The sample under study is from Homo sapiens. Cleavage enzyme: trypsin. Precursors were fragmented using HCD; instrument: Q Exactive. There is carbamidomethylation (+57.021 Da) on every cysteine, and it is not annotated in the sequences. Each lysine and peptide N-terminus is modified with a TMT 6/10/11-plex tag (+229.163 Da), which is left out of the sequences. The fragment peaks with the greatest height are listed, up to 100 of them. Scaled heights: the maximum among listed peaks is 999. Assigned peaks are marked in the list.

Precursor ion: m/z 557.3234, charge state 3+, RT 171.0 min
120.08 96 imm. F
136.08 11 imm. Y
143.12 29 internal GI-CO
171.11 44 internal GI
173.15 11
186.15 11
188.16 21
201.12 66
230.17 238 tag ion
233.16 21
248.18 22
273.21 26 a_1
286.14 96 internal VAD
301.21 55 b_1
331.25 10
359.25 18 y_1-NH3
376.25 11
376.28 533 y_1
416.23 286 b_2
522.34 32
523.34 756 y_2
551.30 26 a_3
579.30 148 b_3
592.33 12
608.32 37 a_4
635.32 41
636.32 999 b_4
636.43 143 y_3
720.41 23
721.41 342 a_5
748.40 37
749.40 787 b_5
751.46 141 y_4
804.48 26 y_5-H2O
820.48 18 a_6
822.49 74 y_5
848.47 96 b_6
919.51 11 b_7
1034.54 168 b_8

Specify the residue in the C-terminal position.
K (lysine).

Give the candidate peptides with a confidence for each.
1) ADYGIVADLFK (confidence 99%)

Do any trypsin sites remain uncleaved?
It has none.

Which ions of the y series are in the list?
y1, y2, y3, y4 and y5.

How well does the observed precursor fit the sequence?
The theoretical m/z is 557.3237, which gives an error of -0.5 ppm.